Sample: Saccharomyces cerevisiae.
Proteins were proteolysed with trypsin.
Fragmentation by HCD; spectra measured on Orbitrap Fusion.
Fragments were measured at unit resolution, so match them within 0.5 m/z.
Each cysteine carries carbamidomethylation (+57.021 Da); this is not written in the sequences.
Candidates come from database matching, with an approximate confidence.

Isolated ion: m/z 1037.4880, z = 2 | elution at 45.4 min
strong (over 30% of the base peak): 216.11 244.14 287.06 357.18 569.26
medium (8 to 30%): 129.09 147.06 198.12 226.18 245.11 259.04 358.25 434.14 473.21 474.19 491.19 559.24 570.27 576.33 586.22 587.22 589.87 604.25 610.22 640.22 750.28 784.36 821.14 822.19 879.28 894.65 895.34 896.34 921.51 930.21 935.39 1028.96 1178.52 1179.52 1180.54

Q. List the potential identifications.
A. NTAFGLYEPCHGSAPDLPK, confident, 99%

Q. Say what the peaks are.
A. 129.09: y1-18, 147.06: y1, 198.12: b2-18, 216.11: b2, 226.18: y2-18, 244.14: y2, 259.04: a3, 287.06: b3, 357.18: y3, 358.25: y3 iso1, 434.14: b4, 473.21: b5-18, 474.19: b5-17, 491.19: b5, 569.26: y5, 570.27: y5 iso1, 576.33: a6, 586.22: b6-18, 587.22: b6-17, 589.87: y11^2, 604.25: b6, 640.22: y6, 750.28: b7-17, 784.36: y8, 821.14: y15^2, 879.28: b8-17, 894.65: y16^2, 896.34: b8, 921.51: y9, 1178.52: y11

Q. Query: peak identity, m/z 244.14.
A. Ion y2 is the peak at m/z 244.14: the last 2 residues (PK), charge 1+.

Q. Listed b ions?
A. b2, b3, b4, b5, b6 and b8.

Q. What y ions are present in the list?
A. y1, y2, y3, y5, y6, y8, y9, y11, y15 and y16.